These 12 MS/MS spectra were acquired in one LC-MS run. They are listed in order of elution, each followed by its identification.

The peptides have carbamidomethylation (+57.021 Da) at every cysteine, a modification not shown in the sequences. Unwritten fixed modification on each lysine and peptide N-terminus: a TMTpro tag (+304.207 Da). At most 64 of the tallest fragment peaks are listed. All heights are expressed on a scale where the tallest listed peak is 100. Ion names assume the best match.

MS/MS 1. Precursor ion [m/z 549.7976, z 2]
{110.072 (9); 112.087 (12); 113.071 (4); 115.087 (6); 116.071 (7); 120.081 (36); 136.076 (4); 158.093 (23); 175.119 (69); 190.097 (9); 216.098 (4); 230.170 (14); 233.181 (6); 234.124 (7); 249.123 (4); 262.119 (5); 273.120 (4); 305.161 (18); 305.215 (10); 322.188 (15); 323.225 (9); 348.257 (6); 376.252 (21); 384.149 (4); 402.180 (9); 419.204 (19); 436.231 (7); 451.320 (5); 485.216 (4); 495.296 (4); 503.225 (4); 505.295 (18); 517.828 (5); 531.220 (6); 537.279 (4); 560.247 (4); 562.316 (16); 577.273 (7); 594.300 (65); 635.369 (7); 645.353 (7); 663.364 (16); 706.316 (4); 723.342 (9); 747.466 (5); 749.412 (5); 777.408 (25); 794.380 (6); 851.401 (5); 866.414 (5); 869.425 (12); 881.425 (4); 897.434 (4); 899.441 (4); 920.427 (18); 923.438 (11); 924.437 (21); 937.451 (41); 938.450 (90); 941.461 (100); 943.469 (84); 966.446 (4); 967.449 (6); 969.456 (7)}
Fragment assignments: 112.087 = immonium R-NH3, 120.081 = immonium F, 158.093 = y1-NH3, 175.119 = y1, 273.120 = internal-GTN, 305.161 = y2-NH3, 305.215 = cleaved tag, 322.188 = y2, 348.257 = a1, 376.252 = b1, 419.204 = y3-NH3, 436.231 = y3, 505.295 = b2, 537.279 = y4, 562.316 = b3, 577.273 = y5-NH3, 594.300 = y5, 635.369 = a4, 645.353 = b4-H2O, 663.364 = b4, 706.316 = y6-NH3, 723.342 = y6, 749.412 = a5, 777.408 = b5
Suggested sequence: AEGTNFR
Certainty: very high
Other possibilities: none close

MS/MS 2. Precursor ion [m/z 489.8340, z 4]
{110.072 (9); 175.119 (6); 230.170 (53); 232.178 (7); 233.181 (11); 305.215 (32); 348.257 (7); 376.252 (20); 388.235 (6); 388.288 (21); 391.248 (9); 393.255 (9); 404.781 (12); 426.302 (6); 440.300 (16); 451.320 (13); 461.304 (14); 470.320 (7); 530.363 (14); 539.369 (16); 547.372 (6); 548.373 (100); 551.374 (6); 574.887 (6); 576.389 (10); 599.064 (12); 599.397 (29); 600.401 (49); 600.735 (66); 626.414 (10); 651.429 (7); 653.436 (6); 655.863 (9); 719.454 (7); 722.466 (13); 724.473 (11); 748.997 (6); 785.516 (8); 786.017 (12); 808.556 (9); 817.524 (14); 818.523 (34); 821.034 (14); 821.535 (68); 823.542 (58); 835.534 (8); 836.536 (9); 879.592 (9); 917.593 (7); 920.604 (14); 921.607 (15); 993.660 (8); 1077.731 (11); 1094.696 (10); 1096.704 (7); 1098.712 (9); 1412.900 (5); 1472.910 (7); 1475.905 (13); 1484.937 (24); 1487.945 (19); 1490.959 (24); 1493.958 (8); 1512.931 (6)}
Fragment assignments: 305.215 = cleaved tag, 348.257 = a1, 376.252 = b1, 404.781 = b2^2+, 440.300 = b3^2+, 451.320 = y1, 470.320 = b5^3+, 530.363 = y2-H2O, 539.369 = y4^2+, 548.373 = y2, 574.887 = y5^2+, 808.556 = b2, 879.592 = b3, 1077.731 = y4
Suggested sequence: AKAPKPK
Certainty: very high
Other possibilities: none close

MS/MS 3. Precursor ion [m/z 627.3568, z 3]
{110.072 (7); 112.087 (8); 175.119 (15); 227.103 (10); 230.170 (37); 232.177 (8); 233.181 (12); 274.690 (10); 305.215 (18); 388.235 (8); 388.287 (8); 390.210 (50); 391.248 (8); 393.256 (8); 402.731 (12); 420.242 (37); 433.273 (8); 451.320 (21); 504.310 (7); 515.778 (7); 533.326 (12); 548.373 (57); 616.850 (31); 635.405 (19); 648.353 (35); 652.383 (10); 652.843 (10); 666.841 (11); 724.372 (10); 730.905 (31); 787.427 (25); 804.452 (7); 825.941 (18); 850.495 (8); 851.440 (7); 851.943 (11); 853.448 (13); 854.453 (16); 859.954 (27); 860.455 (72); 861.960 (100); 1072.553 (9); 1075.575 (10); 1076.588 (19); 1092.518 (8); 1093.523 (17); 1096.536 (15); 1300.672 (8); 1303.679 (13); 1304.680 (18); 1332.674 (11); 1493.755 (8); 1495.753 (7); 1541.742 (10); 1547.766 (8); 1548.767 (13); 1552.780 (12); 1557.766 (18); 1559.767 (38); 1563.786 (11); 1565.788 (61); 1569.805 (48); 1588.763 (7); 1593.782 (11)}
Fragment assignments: 112.087 = immonium R-NH3, 274.690 = y2^2+, 305.215 = cleaved tag, 402.731 = b4^2+, 420.242 = b1, 451.320 = y1, 515.778 = b6^2+, 533.326 = b2, 548.373 = y2, 616.850 = y8^2+, 635.405 = y3, 648.353 = b3, 666.841 = b9^2+, 730.905 = y10^2+, 787.427 = b4-NH3, 804.452 = b4, 850.495 = y5, 1076.588 = y7, 1304.680 = a9, 1332.674 = b9
Suggested sequence: DLDRPESQSPK
Certainty: high
Other possibilities: none close

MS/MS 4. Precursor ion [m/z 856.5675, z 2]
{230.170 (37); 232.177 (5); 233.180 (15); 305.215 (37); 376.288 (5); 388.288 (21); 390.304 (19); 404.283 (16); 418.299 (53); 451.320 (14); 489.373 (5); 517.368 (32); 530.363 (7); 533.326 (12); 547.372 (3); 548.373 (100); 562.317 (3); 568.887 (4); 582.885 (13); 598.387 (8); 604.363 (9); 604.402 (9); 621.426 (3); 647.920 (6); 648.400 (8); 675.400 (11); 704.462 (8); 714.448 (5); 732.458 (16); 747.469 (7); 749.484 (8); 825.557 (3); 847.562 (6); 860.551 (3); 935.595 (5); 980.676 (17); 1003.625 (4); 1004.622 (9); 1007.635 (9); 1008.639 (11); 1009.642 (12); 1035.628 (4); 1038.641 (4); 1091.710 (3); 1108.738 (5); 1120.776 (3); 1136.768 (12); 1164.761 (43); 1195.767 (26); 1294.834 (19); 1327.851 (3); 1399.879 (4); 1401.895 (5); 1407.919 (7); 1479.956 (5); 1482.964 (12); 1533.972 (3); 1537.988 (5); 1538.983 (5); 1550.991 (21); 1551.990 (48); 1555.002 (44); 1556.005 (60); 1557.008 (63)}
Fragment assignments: 305.215 = cleaved tag, 390.304 = a1, 418.299 = b1, 451.320 = y1, 489.373 = a2, 517.368 = b2, 530.363 = y2-H2O, 548.373 = y2, 582.885 = b5^2+, 598.387 = y5^2+, 604.402 = b3, 647.920 = y6^2+, 648.400 = internal-SQK, 704.462 = a4, 714.448 = b4-H2O, 732.458 = b4, 747.469 = internal-VSQK, 847.562 = prec-H2O^2+, 980.676 = y3, 1091.710 = y4-NH3, 1108.738 = y4, 1136.768 = a5, 1164.761 = b5, 1195.767 = y5, 1294.834 = y6
Suggested sequence: LVSQKPK
Certainty: very high
Other possibilities: none close

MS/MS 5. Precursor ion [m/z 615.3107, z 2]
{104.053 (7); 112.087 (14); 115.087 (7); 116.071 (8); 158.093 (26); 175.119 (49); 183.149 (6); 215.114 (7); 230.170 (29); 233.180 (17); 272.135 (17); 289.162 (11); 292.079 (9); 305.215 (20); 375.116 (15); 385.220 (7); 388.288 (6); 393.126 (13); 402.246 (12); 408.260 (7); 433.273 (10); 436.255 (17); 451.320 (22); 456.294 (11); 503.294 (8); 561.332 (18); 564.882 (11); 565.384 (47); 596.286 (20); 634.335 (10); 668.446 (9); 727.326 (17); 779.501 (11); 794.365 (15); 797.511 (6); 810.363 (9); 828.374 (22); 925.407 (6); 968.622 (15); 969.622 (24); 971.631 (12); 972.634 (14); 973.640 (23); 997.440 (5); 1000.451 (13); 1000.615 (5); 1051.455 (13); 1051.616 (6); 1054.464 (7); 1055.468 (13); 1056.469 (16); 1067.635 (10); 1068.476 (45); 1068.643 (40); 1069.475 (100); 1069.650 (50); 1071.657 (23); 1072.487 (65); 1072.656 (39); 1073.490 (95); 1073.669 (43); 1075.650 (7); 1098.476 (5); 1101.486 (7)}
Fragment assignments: 104.053 = immonium M, 112.087 = immonium R-NH3, 158.093 = y1-NH3, 175.119 = y1, 215.114 = y2-NH3, 272.135 = y3-NH3, 289.162 = y3, 305.215 = cleaved tag, 375.116 = internal-CMT-H2O, 385.220 = y4-NH3, 393.126 = internal-CMT, 402.246 = y4, 408.260 = a1, 436.255 = b1, 503.294 = y5, 596.286 = b2, 634.335 = y6, 727.326 = b3, 794.365 = y7, 810.363 = b4-H2O, 828.374 = b4
Suggested sequence: MCMTLGGR
Certainty: very high
Other possibilities: none close

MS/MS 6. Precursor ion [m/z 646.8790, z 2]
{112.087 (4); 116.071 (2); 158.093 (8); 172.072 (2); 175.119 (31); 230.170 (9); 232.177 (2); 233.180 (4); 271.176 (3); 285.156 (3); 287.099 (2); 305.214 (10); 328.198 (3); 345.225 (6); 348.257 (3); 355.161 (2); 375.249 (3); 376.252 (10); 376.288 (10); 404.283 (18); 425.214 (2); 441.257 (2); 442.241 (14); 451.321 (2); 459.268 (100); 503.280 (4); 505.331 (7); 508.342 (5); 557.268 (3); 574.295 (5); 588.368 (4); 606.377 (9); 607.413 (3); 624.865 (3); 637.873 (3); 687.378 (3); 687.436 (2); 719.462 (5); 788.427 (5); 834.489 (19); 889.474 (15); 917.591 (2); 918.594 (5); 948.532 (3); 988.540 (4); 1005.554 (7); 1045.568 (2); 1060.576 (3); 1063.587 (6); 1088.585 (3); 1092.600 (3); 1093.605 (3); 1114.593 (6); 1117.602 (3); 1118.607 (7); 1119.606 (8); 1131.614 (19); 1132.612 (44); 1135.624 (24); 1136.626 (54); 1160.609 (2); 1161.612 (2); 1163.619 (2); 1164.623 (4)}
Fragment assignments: 112.087 = immonium R-NH3, 158.093 = y1-NH3, 172.072 = internal-NG, 175.119 = y1, 271.176 = y2-NH3, 285.156 = internal-NGL, 287.099 = internal-DNG, 305.214 = cleaved tag, 328.198 = y3-NH3, 345.225 = y3, 376.288 = a1, 404.283 = b1, 441.257 = y4-H2O, 442.241 = y4-NH3, 459.268 = y4, 505.331 = b2, 557.268 = y5-NH3, 574.295 = y5, 588.368 = b3-H2O, 606.377 = b3, 637.873 = prec-H2O^2+, 687.378 = y6, 719.462 = b4, 788.427 = y7, 834.489 = b5, 889.474 = y8, 948.532 = b6, 1005.554 = b7
Suggested sequence: VTTLDNGLR
Certainty: very high
Other possibilities: none close

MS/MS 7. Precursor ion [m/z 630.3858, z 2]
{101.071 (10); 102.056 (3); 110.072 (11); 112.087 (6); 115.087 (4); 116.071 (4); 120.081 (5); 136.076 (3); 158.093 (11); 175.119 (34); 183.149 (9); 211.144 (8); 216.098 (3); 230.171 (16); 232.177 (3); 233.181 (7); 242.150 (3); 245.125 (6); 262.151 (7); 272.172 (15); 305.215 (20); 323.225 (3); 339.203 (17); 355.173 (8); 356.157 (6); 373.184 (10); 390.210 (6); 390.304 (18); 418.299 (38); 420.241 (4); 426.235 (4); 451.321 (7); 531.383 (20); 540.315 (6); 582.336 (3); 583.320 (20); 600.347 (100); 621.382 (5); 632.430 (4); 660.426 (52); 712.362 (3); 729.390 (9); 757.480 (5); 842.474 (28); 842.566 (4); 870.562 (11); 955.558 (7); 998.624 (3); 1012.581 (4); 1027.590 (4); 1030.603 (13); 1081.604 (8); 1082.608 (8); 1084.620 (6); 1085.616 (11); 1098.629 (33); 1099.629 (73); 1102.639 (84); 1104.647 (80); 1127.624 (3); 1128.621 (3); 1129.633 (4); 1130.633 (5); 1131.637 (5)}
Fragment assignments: 101.071 = immonium Q, 102.056 = immonium E, 112.087 = immonium R-NH3, 158.093 = y1-NH3, 175.119 = y1, 183.149 = internal-PI-CO, 211.144 = internal-PI, 216.098 = internal-QS, 242.150 = internal-IQ, 245.125 = y2-NH3, 262.151 = y2, 305.215 = cleaved tag, 339.203 = internal-PIQ, 373.184 = y3-NH3, 390.210 = y3, 390.304 = a1, 418.299 = b1, 426.235 = internal-PIQS, 531.383 = b2, 582.336 = y5-H2O, 583.320 = y5-NH3, 600.347 = y5, 621.382 = prec-H2O^2+, 632.430 = a3, 660.426 = b3, 712.362 = y6-NH3, 729.390 = y6, 757.480 = b4, 842.474 = y7, 842.566 = a5, 870.562 = b5, 998.624 = b6
Suggested sequence: IIEPIQSR
Certainty: very high
Other possibilities: none close

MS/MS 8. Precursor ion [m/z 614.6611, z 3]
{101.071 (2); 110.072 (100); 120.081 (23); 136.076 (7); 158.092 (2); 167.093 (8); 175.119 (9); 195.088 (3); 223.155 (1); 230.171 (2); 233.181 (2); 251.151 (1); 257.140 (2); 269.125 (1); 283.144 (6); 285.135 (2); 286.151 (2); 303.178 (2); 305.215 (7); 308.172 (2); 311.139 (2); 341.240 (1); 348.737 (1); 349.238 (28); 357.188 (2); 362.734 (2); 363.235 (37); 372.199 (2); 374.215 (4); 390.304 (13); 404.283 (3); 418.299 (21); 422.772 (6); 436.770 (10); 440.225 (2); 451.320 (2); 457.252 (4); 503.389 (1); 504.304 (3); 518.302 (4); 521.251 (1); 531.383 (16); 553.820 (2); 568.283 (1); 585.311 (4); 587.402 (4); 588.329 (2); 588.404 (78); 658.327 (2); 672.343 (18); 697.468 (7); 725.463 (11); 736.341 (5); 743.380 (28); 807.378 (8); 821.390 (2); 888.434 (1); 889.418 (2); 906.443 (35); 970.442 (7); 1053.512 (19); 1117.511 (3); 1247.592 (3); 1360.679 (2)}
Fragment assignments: 101.071 = immonium Q, 110.072 = immonium H, 120.081 = immonium F, 136.076 = immonium Y, 158.092 = y1-NH3, 167.093 = internal-GH-CO, 175.119 = y1, 195.088 = internal-GH, 257.140 = internal-HF-CO, 283.144 = internal-FY-CO, 285.135 = internal-HF, 286.151 = y2-NH3, 303.178 = y2, 305.215 = cleaved tag, 308.172 = internal-IGH, 311.139 = internal-FY, 357.188 = y3-NH3, 363.235 = b4^2+, 374.215 = y3, 390.304 = a1, 418.299 = b1, 436.770 = b5^2+, 457.252 = y4-CH4SO, 503.389 = a2, 518.302 = b6^2+, 521.251 = y4, 531.383 = b2, 553.820 = b7^2+, 585.311 = y5-CH4SO, 588.329 = b8-H2O^2+, 588.404 = b3, 672.343 = y6-CH4SO, 697.468 = a4, 725.463 = b4, 736.341 = y6, 743.380 = y7-CH4SO, 807.378 = y7, 906.443 = y8-CH4SO, 970.442 = y8, 1053.512 = y9-CH4SO, 1117.511 = y9, 1247.592 = y11-CH4SO, 1360.679 = y12-CH4SO
Suggested sequence: IIGHFYASQM[Oxidation]AQR
Certainty: very high
Other possibilities: none close

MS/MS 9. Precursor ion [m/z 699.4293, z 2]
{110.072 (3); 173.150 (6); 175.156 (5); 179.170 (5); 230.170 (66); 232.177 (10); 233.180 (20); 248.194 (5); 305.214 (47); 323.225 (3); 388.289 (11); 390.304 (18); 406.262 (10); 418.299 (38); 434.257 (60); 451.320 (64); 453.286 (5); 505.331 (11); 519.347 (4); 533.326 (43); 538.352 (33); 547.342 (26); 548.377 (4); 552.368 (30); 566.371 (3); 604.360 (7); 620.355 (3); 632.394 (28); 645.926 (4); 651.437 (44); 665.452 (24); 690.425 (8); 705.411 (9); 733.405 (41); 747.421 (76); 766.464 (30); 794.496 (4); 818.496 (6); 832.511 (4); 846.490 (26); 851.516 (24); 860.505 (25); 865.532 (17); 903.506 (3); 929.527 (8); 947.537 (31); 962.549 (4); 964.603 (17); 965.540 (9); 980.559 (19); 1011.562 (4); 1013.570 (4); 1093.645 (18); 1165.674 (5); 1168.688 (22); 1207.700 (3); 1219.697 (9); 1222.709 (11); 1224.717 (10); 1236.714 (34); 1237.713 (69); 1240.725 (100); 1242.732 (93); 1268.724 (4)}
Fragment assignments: 305.214 = cleaved tag, 406.262 = a1, 434.257 = b1, 451.320 = y1, 505.331 = a2, 533.326 = b2, 538.352 = y2, 632.394 = b3, 651.437 = y3, 690.425 = prec-H2O^2+, 747.421 = b4, 766.464 = y4, 832.511 = a5, 860.505 = b5, 865.532 = y5, 929.527 = b6-H2O, 947.537 = b6, 964.603 = y6
Suggested sequence: EVVDLSK
Certainty: high
Other possibilities: none close

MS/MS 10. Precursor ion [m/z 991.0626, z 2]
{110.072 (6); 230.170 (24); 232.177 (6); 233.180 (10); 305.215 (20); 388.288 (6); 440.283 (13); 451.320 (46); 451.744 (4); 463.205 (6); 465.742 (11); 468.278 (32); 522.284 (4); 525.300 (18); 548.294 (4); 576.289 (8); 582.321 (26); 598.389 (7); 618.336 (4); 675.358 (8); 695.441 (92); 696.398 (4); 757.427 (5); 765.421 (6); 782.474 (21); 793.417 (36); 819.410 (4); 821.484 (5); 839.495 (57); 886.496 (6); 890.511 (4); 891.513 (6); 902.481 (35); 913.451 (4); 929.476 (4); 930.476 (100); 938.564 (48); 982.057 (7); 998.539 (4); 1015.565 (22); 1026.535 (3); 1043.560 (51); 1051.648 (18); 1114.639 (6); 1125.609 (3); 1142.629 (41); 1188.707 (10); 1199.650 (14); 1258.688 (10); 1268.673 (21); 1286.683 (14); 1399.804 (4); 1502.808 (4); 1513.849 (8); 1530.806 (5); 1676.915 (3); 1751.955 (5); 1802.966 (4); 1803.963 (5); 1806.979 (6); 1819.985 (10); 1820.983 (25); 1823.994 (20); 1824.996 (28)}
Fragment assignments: 110.072 = immonium H, 305.215 = cleaved tag, 440.283 = a1, 451.320 = y1, 465.742 = b6^2+, 468.278 = b1, 522.284 = b7^2+, 525.300 = b2, 582.321 = b3, 598.389 = y2, 618.336 = internal-PNHIVG, 695.441 = y3, 757.427 = y12^2+, 765.421 = a5, 782.474 = y4, 793.417 = b5, 821.484 = y5-H2O, 839.495 = y5, 902.481 = a6, 913.451 = b6-NH3, 930.476 = b6, 938.564 = y6, 982.057 = prec-H2O^2+, 1015.565 = a7, 1026.535 = b7-NH3, 1043.560 = b7, 1051.648 = y7, 1114.639 = a8, 1125.609 = b8-NH3, 1142.629 = b8, 1188.707 = y8, 1199.650 = b9, 1258.688 = a10, 1268.673 = b10-H2O, 1286.683 = b10, 1399.804 = y10, 1502.808 = a12, 1513.849 = y12, 1530.806 = b12
Suggested sequence: YGGPNHIVGSPFK
Certainty: very high
Other possibilities: none close

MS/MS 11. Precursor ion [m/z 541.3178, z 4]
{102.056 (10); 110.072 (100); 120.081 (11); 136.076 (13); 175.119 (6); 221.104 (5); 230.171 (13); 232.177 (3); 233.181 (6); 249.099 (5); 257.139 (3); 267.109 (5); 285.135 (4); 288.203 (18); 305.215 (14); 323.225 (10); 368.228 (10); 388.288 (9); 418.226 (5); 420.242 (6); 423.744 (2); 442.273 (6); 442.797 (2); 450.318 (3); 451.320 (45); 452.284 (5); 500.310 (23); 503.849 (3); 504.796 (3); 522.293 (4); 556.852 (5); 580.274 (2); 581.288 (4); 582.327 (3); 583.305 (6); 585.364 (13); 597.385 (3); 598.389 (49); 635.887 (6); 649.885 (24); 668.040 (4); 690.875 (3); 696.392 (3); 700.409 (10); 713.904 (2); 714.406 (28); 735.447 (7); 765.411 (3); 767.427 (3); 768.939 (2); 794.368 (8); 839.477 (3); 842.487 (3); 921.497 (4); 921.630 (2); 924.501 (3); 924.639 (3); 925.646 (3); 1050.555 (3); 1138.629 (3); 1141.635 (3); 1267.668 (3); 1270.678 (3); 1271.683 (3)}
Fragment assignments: 102.056 = immonium E, 110.072 = immonium H, 120.081 = immonium F, 249.099 = internal-EH-H2O, 257.139 = internal-HF-CO, 267.109 = internal-EH, 285.135 = internal-HF, 305.215 = cleaved tag, 368.228 = y3^2+, 423.744 = y4-H2O^2+, 442.797 = b2^2+, 451.320 = y1, 452.284 = b1, 500.310 = b3^2+, 522.293 = b8^3+, 556.852 = b4^2+, 582.327 = y7^2+, 585.364 = b5^2+, 598.389 = y2, 649.885 = b6^2+, 714.406 = b7^2+, 735.447 = y3, 1050.555 = y6
Suggested sequence: FKDLGEEHFK
Certainty: very high
Other possibilities: none close

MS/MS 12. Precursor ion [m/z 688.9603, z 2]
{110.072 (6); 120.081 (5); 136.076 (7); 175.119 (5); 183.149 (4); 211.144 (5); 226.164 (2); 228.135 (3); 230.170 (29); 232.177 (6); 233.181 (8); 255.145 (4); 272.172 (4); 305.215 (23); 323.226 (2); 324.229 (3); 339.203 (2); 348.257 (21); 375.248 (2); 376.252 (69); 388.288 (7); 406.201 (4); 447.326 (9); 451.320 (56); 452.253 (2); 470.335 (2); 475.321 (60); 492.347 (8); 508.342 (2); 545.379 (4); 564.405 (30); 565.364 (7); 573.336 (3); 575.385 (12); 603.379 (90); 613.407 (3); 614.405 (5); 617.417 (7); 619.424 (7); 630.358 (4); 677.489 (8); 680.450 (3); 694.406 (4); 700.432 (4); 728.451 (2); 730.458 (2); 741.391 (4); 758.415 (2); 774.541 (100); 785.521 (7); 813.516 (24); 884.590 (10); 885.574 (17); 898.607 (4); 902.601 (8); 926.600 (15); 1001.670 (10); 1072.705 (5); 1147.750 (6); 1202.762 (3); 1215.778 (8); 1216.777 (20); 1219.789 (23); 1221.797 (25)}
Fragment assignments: 183.149 = internal-PL-CO, 211.144 = internal-PL, 228.135 = internal-VQ, 305.215 = cleaved tag, 324.229 = internal-PLL, 339.203 = internal-QPL, 348.257 = a1, 376.252 = b1, 447.326 = a2, 451.320 = y1, 475.321 = b2, 564.405 = y2, 575.385 = a3, 603.379 = b3, 677.489 = y3, 680.450 = prec-NH3^2+, 700.432 = b4, 774.541 = y4, 785.521 = a5, 813.516 = b5, 885.574 = y5-NH3, 898.607 = a6, 902.601 = y5, 926.600 = b6, 1001.670 = y6
Suggested sequence: AVQPLLK
Certainty: very high
Other possibilities: none close

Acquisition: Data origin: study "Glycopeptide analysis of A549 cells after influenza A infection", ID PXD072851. Experimental condition: organism: Homo sapiens; influenza A virus; strain: A549; material: cells; fraction: F13. Digestion: trypsin. Ion dissociation was performed by HCD.